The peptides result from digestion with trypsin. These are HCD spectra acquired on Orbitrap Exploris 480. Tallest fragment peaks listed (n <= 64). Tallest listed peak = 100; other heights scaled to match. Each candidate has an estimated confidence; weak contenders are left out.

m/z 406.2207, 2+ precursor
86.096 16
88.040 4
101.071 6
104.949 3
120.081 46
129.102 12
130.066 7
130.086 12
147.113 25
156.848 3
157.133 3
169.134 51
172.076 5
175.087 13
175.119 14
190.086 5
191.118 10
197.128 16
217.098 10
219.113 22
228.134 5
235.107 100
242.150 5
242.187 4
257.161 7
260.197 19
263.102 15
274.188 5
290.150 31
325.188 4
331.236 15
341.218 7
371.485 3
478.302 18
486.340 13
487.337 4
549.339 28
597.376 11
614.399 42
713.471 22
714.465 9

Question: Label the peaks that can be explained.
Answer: 86.096 = immonium L/I | 88.040 = a1+ | 120.081 = immonium F | 129.102 = y1-H2O+ | 130.086 = y1-NH3+ | 147.113 = y1+ | 191.118 = internal FA-CO | 219.113 = internal FA | 235.107 = a2+ | 242.187 = y2-H2O+ | 260.197 = y2+ | 263.102 = b2+ | 290.150 = internal AFA | 331.236 = y3+ | 478.302 = y4+ | 549.339 = y5+

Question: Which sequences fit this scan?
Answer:
- DFAFALK, very strong, 99%

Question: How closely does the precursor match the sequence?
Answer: A theoretical m/z of 406.2211 puts the error at -0.9 ppm.